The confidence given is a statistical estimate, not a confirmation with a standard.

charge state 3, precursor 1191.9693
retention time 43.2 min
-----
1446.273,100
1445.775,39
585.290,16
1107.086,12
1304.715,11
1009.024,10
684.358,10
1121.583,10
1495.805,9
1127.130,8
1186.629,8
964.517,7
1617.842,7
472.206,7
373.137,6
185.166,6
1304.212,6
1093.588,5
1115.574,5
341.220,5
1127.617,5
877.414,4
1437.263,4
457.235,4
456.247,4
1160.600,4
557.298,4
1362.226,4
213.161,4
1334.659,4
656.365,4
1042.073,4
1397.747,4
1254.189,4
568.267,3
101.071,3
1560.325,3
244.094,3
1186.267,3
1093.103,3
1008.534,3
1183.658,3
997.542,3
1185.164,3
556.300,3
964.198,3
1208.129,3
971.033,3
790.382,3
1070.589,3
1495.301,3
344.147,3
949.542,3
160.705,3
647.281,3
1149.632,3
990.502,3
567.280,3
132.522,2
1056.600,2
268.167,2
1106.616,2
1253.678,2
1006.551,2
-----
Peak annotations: 101.071 [immonium Q], 185.166 [a2], 213.161 [b2], 268.167 [VPA internal], 341.220 [b3], 344.147 [DEV internal], 373.137 [QDE internal], 456.247 [b4], 472.206 [VQDE internal], 557.298 [a5], 567.280 [b5-H2O], 568.267 [b5-NH3], 585.290 [b5], 656.365 [a6], 684.358 [b6], 790.382 [y9], 877.414 [y10], 949.542 [y20++], 990.502 [y11], 1093.103 [y23++], 1115.574 [b21++], 1149.632 [y24++], 1160.600 [y13], 1185.164 [y25++], 1253.678 [y26++], 1254.189 [y26++ M+1], 1304.212 [y27++], 1304.715 [y27++ M+1], 1397.747 [y16-H2O], 1437.263 [y30-NH3++], 1445.775 [y30++], 1446.273 [y30++ M+1], 1495.301 [y31++]
Peptide matches:
- LVQDEVPADTHALSAENRIVAAIGLLSGTGAANSGR, 0.90
Elemental formula: C151H253N47O53; Calculated monoisotopic mass: 3572.8547 Da; Precursor mass error: +8.8 ppm; Explained intensity: 66%; Bond coverage: 16 of 35; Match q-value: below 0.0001; Source protein: Aldehyde:ferredoxin oxidoreductase, tungsten-containing (aor, Q72CV4); Protein's organism: Nitratidesulfovibrio vulgaris; Observed mass: 3572.886 Da

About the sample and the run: Organisms in this study: Nitratidesulfovibrio vulgaris str. Hildenborough and Methanococcus maripaludis S2. Sample conditions: material: whole cells; medium: CCMA medium, anaerobic, 37 °C; time: stationary phase. Digestion of the proteins employed trypsin. Fragmentation by HCD; spectra measured on Orbitrap Exploris 480.